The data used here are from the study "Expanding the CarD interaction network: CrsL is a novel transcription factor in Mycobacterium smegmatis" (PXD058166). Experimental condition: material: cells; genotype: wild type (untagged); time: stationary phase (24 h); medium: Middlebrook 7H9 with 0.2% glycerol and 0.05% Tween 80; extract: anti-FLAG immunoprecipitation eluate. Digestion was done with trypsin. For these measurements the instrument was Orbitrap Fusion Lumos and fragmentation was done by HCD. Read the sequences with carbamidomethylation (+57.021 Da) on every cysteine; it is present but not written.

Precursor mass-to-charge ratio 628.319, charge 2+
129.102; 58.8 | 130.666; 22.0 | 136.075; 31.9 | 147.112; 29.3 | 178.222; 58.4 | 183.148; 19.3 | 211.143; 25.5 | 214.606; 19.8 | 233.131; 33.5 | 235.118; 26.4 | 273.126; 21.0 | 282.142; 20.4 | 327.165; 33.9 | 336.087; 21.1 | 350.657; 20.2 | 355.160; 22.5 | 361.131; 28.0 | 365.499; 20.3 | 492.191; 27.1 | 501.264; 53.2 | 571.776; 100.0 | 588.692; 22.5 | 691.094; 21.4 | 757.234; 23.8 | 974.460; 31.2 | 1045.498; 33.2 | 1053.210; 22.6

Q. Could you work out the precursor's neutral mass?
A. 1254.623 Da, i.e. (m/z − 1.00728) × 2.

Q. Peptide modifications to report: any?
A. No modification to report.

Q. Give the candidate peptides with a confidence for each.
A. IPAGEWTPEQK
How sure: very high, 99%

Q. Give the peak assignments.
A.
  571.78 y10++
  129.10 y1-H2O+
  501.26 y4+
  1045.50 y9+
  974.46 y8+
  147.11 y1+
  211.14 b2+
  355.16 internal PEQ
  183.15 a2+

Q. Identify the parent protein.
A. Uncharacterized protein (MSMEG_2820, A0QW60), residues 302 to 312.